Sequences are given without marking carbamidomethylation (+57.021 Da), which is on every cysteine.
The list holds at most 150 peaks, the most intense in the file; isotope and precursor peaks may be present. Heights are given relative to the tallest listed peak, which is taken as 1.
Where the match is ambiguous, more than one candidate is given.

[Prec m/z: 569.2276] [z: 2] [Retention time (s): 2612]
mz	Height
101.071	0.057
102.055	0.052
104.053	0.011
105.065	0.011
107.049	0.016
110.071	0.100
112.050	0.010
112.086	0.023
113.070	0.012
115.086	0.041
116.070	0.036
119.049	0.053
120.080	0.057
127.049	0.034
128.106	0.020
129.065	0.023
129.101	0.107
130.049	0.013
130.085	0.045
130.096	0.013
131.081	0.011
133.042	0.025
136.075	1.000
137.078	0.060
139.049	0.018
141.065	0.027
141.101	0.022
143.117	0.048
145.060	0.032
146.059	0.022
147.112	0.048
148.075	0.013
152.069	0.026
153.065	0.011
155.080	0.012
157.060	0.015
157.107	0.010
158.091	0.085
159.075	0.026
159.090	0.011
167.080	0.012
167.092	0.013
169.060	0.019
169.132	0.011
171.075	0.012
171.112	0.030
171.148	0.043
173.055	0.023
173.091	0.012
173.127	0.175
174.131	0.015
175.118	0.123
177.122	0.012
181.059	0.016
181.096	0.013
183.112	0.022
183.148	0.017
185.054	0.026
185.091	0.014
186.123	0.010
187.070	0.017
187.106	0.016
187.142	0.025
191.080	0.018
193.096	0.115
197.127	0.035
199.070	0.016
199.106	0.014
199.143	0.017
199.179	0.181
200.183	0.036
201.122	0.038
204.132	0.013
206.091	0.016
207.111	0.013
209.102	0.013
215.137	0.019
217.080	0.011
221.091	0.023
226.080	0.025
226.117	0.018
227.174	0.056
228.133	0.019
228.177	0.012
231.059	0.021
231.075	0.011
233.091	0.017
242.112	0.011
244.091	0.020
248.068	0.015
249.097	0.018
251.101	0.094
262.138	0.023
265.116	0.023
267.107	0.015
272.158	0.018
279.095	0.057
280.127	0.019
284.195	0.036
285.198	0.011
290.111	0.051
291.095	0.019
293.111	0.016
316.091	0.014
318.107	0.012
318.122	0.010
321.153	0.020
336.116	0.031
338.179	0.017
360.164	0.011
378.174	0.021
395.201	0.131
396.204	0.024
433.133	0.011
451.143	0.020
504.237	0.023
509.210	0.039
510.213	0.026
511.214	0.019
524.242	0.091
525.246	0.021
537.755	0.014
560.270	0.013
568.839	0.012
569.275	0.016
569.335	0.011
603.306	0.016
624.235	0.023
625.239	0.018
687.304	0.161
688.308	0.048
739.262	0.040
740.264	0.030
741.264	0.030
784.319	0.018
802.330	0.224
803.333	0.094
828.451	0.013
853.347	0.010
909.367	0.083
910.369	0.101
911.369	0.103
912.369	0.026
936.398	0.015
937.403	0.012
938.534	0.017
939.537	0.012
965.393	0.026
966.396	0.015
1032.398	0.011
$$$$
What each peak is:
175.118: y1
338.179: y2
395.201: y3
524.242: y4
687.304: y5
802.330: y6
965.393: y7
173.055: b2
336.116: b3
451.143: b4
157.107: y1-H2O
158.091: y1-NH3
321.153: y2-NH3
378.174: y3-NH3
784.319: y6-H2O
318.107: b3-H2O
433.133: b4-H2O
145.060: a2
159.075: int EG-CO
169.060: int EG-H2O
187.070: int EG
193.096: int GY-CO
221.091: int GY
251.101: int YD-CO
265.116: int YE-CO
279.095: int YD
293.111: int YE
102.055: imm(E)
112.086: imm(R-NH3)
136.075: imm(Y)
137.078: imm(Y) isotope
396.204: y3 isotope
525.246: y4 isotope
688.308: y5 isotope
803.333: y6 isotope
966.396: y7 isotope
Peptide: DGYDYEGYR, secure
Modifications: none
Cleavages seen: 7 of 8
Neutral mass: 1136.441 Da

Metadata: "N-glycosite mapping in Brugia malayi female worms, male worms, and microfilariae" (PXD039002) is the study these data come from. The sample derives from Brugia malayi. Conditions of this sample: material: microfilariae; time: microfilariae; treatment: PNGase F deglycosylation in 18O water; extract: total tryptic peptides (no enrichment). The digest was prepared with trypsin. Instrument = Q Exactive; fragmentation = HCD.